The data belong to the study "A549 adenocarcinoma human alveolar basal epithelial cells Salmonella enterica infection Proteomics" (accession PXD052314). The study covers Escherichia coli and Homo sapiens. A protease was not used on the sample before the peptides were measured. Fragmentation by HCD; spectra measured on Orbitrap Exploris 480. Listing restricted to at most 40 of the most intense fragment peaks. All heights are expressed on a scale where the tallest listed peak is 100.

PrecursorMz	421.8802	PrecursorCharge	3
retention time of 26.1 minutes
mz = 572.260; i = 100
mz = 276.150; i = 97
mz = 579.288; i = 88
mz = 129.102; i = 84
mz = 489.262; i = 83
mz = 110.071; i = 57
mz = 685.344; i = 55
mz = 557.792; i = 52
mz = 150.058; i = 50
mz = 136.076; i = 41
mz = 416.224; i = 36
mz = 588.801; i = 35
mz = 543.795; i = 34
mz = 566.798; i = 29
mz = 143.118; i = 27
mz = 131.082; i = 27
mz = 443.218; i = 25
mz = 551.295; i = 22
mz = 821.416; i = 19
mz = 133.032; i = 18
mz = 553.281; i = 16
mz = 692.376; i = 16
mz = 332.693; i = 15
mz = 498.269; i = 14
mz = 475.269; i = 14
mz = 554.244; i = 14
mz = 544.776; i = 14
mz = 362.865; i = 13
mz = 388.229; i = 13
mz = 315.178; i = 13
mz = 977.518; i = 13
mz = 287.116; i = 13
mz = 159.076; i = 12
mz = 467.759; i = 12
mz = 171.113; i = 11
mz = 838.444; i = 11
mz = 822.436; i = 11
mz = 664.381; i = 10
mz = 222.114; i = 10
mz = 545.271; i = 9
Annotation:
y4 572.260
b5 579.288
b8(2+) 489.262
imm(H) 110.071
y5 685.344
b9(2+) 557.792
y1 150.058
imm(Y) 136.076
b4 416.224
y9(2+) 588.801
a2 131.082
y3 443.218
a5 551.295
b7 821.416
y8(2+) 553.281
b6 692.376
y4-H2O 554.244
a4 388.229
b3 315.178
b8 977.518
y2 287.116
b2 159.076
a6 664.381
y3(2+) 222.114
Ranking:
1. SARTYLERHM (99%)
Error: -0.2 ppm | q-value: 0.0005 | From protein: Proteasome subunit alpha type-1 (PSMA1, P25786) | Protein positions: 167-176 | Residues whose order the peaks leave open: none